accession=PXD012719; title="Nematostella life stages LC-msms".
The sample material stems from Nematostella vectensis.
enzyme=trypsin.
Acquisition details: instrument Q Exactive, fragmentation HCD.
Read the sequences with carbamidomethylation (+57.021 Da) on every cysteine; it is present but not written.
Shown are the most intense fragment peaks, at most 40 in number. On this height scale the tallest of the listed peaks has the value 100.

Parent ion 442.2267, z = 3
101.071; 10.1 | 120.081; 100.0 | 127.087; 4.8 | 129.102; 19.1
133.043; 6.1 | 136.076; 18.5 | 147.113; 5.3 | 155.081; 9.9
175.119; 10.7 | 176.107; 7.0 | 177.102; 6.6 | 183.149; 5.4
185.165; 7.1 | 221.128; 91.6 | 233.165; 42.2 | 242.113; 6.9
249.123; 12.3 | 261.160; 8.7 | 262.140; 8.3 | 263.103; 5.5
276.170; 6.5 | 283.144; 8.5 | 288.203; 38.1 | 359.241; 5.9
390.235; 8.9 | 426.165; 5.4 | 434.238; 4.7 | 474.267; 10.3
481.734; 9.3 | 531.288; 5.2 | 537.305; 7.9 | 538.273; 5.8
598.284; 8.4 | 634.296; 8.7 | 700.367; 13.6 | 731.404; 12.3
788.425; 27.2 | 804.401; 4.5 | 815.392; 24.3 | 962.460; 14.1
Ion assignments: 175.119 [y1 +R], 288.203 [y2 +I], 359.241 [y3 +A], 474.267 [y4 +D], 634.296 [y5 +C], 804.401 [y7 +GL], 283.144 [a2], 120.081 [imm. F], 133.043 [imm. C(cam)], 136.076 [imm. Y]
Candidate peptides: {"FYPLGLCDAIR": 0.90}
Modifications: only the fixed ones
Formula: C61H93N15O16S
Calculated monoisotopic mass: 1323.6645 Da
Precursor error: -4.7 ppm
Intensity explained: 34%
Backbone bonds with an ion: 6 of 10
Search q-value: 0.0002
Likely co-fragmented peptide: TFLFDYFKDK, charge 3, m/z 441.89; its peaks: 147.113 [y1], 249.123 [b2], 262.140 [y2], 390.235 [y3], 537.305 [y4], 700.367 [y5], 815.392 [y6], 962.460 [y7]